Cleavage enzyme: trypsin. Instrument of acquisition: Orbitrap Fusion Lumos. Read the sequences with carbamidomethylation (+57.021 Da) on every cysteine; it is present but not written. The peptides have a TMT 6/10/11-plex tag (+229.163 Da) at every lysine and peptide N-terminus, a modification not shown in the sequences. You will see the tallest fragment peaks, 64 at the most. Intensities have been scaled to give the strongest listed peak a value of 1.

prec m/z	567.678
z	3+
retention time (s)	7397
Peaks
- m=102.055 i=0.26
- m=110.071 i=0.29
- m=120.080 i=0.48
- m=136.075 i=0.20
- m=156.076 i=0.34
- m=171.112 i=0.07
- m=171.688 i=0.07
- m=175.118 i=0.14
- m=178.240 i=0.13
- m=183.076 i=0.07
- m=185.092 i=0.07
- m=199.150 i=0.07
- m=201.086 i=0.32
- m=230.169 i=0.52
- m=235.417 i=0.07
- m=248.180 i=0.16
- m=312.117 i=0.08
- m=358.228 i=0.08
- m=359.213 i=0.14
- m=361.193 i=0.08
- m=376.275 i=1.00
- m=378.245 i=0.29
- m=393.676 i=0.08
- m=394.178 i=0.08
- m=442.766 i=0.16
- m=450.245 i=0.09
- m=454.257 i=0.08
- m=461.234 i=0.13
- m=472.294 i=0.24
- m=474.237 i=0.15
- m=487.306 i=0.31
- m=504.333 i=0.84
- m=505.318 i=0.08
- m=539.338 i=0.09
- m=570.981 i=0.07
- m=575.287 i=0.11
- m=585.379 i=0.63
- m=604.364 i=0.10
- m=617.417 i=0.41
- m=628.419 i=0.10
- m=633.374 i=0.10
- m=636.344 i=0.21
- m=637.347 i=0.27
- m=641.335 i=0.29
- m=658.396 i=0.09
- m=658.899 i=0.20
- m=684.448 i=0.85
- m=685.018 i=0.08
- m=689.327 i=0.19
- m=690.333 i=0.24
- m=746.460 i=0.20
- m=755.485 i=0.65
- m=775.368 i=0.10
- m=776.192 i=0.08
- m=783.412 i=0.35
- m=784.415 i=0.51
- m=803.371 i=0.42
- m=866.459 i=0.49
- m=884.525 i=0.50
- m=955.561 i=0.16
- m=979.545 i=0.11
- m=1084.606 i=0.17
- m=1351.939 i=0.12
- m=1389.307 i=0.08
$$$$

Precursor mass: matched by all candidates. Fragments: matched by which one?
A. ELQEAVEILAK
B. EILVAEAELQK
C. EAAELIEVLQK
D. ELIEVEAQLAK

B
How many b and y ions does each candidate match? 3 for A, 12 for B, 5 for C and 4 for D.

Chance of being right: 99%
Ions assigned: 102.055 Imm-E, 171.112 int VA, 183.076 int AE-H2O, 201.086 int AE, 230.169 intact tag, 359.213 b1, 376.275 y1, 472.294 b2, 487.306 y2-NH3, 504.333 y2, 585.379 b3, 617.417 y3, 684.448 b4, 746.460 y4, 755.485 b5, 884.525 b6, 955.561 b7, 1084.606 b8